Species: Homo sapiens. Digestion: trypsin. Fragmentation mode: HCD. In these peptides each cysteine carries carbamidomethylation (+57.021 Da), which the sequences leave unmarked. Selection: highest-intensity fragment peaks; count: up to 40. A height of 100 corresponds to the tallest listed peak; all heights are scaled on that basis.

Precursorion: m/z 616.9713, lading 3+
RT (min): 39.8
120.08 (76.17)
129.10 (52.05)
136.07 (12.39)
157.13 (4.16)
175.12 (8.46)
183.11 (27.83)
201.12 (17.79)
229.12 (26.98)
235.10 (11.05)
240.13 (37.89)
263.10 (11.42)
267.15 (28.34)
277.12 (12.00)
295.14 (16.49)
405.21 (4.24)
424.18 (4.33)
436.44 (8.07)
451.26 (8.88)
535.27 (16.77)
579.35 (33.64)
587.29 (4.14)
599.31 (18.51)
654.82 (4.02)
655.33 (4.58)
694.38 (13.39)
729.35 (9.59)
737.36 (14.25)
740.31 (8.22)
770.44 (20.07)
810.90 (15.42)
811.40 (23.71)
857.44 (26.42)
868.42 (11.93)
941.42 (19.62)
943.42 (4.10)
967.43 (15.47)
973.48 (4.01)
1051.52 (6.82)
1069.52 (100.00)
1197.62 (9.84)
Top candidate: LDFFEKPDYDYLRK
P(correct): 99%
Modifications: none; Elemental formula: C88H125N19O25; Calculated monoisotopic mass: 1847.9094 Da; Precursor error: -9.4 ppm; Residues whose order the peaks leave open: F4-E5, P7-D8, Y11-K14
What each peak is:
579.35	y4
694.38	y5
857.44	y6
1069.52	y8
535.27	y8++
1197.62	y9
599.31	y9++
737.36	y11++
810.90	y12++
868.42	y13++
229.12	b2
129.10	y1-H2O
1051.52	y8-H2O
654.82	y10-H2O++
201.12	a2
235.10	int. DF-CO
263.10	int. DF
267.15	int. FF-CO
277.12	int. FE
295.14	int. FF
405.21	int. FEK
424.18	int. FFE
120.08	Imm-F
136.07	Imm-Y
655.33	y10-H2O++ M+1
811.40	y12++ M+1